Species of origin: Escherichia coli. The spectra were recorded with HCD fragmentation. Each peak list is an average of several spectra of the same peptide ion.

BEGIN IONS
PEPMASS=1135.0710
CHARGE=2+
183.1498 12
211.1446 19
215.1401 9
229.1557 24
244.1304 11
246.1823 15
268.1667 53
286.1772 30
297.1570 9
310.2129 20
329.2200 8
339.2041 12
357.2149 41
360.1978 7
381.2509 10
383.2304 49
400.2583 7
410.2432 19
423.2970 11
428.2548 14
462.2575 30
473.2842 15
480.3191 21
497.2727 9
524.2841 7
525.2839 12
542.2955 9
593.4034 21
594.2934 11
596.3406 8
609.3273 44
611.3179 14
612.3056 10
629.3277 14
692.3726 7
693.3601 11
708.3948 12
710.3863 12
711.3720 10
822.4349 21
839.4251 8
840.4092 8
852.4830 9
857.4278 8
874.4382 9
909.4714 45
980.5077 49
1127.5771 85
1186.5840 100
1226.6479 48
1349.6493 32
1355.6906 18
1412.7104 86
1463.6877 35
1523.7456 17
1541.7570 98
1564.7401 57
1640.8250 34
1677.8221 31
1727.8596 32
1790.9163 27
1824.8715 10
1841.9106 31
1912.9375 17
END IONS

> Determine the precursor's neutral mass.
Neutral mass: 2268.127 Da; formula: (m/z − 1.00728) × 2.

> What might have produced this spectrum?
ATLAANSVEGEVFASNVFSEVK
Assignment confidence: very high

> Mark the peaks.
- 215.1401: internal TL
- 229.1557: y2-NH3
- 246.1823: y2
- 268.1667: b3-H2O
- 286.1772: b3
- 329.2200: a4
- 339.2041: b4-H2O
- 357.2149: b4
- 400.2583: a5
- 410.2432: b5-H2O
- 428.2548: b5
- 462.2575: y4
- 524.2841: b6-H2O
- 542.2955: b6
- 609.3273: y5
- 611.3179: b7-H2O
- 612.3056: b7-NH3
- 629.3277: b7
- 708.3948: y6
- 710.3863: b8-H2O
- 711.3720: b8-NH3
- 822.4349: y7
- 839.4251: b9-H2O
- 840.4092: b9-NH3
- 909.4714: y8
- 980.5077: y9
- 1127.5771: y10
- 1226.6479: y11
- 1355.6906: y12
- 1412.7104: y13
- 1523.7456: y14-H2O
- 1541.7570: y14
- 1640.8250: y15
- 1727.8596: y16
- 1824.8715: y17-NH3
- 1841.9106: y17
- 1912.9375: y18

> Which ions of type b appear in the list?
b3, b4, b5, b6 and b7.